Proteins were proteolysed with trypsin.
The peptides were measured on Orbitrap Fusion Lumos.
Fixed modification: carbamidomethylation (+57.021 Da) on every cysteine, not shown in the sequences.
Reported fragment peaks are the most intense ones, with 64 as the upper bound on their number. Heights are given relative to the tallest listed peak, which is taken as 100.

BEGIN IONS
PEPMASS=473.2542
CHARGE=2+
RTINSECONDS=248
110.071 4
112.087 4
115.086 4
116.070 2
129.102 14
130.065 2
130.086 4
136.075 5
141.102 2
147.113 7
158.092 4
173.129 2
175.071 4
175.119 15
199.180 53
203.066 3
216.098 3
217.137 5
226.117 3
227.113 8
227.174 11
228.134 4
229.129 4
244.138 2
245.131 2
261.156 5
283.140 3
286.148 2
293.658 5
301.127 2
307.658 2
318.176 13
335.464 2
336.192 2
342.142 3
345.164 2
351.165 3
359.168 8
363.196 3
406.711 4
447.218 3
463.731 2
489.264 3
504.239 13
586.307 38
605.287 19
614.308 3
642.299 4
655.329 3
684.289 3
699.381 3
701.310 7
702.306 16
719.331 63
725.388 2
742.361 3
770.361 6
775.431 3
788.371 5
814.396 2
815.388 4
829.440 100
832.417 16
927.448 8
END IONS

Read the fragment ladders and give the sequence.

The precursor's neutral mass is 944.494 Da, given m/z 473.2542 and charge 2+.

y ions in order from the C-terminus, measured from water plus a proton (19.018):
y1 147.113: +128.095 = K
y2 261.156: +114.043 = N
y3 318.176: +57.020 = G
y4 447.218: +129.042 = E
y5 504.239: +57.021 = G
y6 605.287: +101.048 = T
y7 719.331: +114.044 = N
y8 832.417: +113.086 = L/I
Mass difference, last y ion to MH+: 113.08 = L/I

Peptide matched to the spectrum: LLNTGEGNK, computed mass 944.493 Da. Caveat: nothing in these steps tells L from I.

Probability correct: 0.99
Assignments:
719.331 y(7)
199.180 a(2)
605.287 y(6)
832.417 y(8)
702.306 y(7)-NH3
129.102 y(1)-H2O
318.176 y(3)
504.239 y(5)
227.174 b(2)
147.113 y(1)
261.156 y(2)
815.388 y(8)-NH3
130.086 y(1)-NH3
228.134 LN internal
351.165 y(7)-H2O++
447.218 y(4)
216.098 NT internal
814.396 y(8)-H2O
Further peaks fit a co-eluting peptide: DSRPWQR [z=2] - y(1) 175.119, b(2) 203.066, b(3) 359.168, y(4) 586.307, b(5) 642.299, b(6) 770.361, y(6) 829.440